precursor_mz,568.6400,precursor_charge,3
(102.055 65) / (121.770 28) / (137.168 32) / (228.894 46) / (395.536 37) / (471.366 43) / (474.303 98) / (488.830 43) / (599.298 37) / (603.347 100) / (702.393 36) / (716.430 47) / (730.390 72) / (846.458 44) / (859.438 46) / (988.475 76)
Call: IREMSIEELELSVR
Estimated confidence: good, 90%
Modified residues: none; Formula: C72H126N20O25S; Theoretical neutral mass: 1702.8924 Da; Share of listed intensity explained: 68%; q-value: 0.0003; Protein match: DNA-directed RNA polymerase subunit alpha (rpoA, A0A4P9CA72); Protein positions: 248-261; Precursor neutral mass: 1702.898 Da; Residues whose order the peaks leave open: I1-I6, L11-R14
Identified fragments:
mz,ion
474.303,y4
603.347,y5
716.430,y6
730.390,b6
859.438,b7
988.475,b8
599.298,b5-H2O
702.393,a6
102.055,Imm-E

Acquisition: The sample was obtained from Eubacterium maltosivorans. The digest was prepared with trypsin. Instrument = Orbitrap Exploris 480; fragmentation = HCD.